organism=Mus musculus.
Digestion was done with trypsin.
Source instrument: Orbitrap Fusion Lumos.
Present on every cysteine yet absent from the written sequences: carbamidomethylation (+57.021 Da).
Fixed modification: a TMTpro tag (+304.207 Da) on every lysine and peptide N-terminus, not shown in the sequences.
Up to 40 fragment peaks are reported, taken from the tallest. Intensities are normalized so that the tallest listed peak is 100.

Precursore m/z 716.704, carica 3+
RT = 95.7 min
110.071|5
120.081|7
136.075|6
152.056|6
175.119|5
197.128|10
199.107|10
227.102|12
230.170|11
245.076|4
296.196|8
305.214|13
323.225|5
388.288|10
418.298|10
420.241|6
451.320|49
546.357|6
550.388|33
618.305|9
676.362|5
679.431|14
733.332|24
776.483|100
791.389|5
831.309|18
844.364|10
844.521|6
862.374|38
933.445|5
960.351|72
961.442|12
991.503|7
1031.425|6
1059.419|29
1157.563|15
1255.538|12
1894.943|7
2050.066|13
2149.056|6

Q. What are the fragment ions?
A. 451.320 is y1 +K | 550.388 is y2 +V | 679.431 is y3 +E | 776.483 is y4 +P | 420.241 is b1 +D | 831.309 is b4 +S[Phospho]ED | 960.351 is b5 +E | 1059.419 is b6 +V | 618.305 is b3-H3PO4 | 733.332 is b4-H3PO4 | 862.374 is b5-H3PO4 | 961.442 is b6-H3PO4 | 1255.538 is b8-H2O | 1031.425 is a6 | 197.128 is int. VP | 199.107 is int. PE-CO | 227.102 is int. PE | 245.076 is int. ED | 305.214 is tag ion

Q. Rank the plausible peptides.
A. DS[Phospho]EDEVLTVPEVK
Conf.: 99%

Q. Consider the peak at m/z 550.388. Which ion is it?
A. Ion: y2. m/z: 550.388. Corresponds to the last 2 residues (VK), charge 1+.

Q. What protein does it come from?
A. Cation-independent mannose-6-phosphate receptor (Igf2r, Q07113), residues 2400 to 2412.

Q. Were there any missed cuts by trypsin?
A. The peptide contains none.

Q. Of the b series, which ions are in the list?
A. b1, b4, b5 and b6.